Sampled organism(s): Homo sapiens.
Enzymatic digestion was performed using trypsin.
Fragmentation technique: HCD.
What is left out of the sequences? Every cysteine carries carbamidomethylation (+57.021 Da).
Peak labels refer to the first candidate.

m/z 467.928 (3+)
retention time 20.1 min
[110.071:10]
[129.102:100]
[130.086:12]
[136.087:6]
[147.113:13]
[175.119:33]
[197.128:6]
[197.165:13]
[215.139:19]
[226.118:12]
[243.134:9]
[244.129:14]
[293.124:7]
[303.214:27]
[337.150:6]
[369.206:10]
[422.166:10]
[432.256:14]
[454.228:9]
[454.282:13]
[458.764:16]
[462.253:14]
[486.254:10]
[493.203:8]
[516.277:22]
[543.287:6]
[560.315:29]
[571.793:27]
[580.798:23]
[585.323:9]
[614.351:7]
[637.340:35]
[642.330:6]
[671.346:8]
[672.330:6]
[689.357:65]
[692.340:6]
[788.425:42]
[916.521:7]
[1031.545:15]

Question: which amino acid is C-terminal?
R (arginine).

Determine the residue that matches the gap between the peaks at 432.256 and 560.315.
A difference of 128.059 is observed; it matches glutamine (Q), residue mass 128.059.

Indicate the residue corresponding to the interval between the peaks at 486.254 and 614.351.
The match is lysine (K): gap 128.097, residue mass 128.095.

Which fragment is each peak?
175.119 -> y1; 303.214 -> y2; 432.256 -> y3; 560.315 -> y4; 689.357 -> y5; 788.425 -> y6; 916.521 -> y7; 458.764 -> y7^2; 1031.545 -> y8; 516.277 -> y8^2; 580.798 -> y9^2; 637.340 -> y10^2; 486.254 -> b4; 614.351 -> b5; 543.287 -> y4-17; 671.346 -> y5-18; 672.330 -> y5-17; 571.793 -> y9-18^2; 462.253 -> prec-17^3; 215.139 -> LE-28 internal; 243.134 -> LE internal; 244.129 -> DK internal

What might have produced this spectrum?
KLEDKVEQEKR - 99%

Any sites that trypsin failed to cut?
Yes: after K1, K5 and K10 (3 in all).